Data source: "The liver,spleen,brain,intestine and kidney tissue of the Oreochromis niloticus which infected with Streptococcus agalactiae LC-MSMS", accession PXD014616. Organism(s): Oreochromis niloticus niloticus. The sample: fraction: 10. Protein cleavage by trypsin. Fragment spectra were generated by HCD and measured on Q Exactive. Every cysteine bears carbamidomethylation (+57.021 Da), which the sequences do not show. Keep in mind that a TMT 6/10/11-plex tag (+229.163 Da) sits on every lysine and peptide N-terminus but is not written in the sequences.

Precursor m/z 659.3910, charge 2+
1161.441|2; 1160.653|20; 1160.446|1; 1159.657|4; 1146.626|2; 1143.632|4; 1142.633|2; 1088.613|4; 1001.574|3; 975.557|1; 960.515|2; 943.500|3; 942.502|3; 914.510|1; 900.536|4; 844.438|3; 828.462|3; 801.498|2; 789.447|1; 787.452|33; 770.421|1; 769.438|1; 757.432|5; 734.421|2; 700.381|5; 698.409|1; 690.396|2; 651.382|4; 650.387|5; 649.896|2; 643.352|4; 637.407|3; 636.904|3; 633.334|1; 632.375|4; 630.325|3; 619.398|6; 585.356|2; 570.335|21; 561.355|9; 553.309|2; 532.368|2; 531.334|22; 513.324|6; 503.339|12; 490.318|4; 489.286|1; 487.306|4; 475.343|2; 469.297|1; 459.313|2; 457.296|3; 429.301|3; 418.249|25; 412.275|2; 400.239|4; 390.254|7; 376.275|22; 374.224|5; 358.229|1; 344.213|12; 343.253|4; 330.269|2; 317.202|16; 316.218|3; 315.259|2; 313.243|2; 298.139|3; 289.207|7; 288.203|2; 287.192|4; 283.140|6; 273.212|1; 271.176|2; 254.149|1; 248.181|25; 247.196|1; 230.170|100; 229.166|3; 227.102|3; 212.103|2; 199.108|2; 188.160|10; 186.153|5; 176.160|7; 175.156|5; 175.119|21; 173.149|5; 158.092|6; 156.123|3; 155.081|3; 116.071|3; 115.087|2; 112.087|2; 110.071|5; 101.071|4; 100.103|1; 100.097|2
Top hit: STLPEANK, probability 0.99
Mods: only the fixed ones
Elemental formula: C52[13C]8H102N12[15N]2O18
Theoretical neutral mass: 1316.7706 Da
Matched intensity: 50%
Bonds covered: 7 of 7
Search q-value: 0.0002
Residues whose order the peaks leave open: none
Ion assignments: whole tag = 230.170; y5 = 787.452; b2 = 418.249; b3 = 531.334; y1 = 376.275; b1 = 317.202; a3 = 503.339; y3 = 561.355; a2 = 390.254; a1 = 289.207; b3-18 = 513.324; parent-18(2+) = 650.387; b5 = 757.432; y2 = 490.318; b2-18 = 400.239; y6 = 900.536; y7 = 1001.574; b7+i = 943.500; b6 = 828.462; int PEA = 298.139; b7 = 942.502; y4 = 690.396; y5-18 = 769.438; a7 = 914.510; y5-17 = 770.421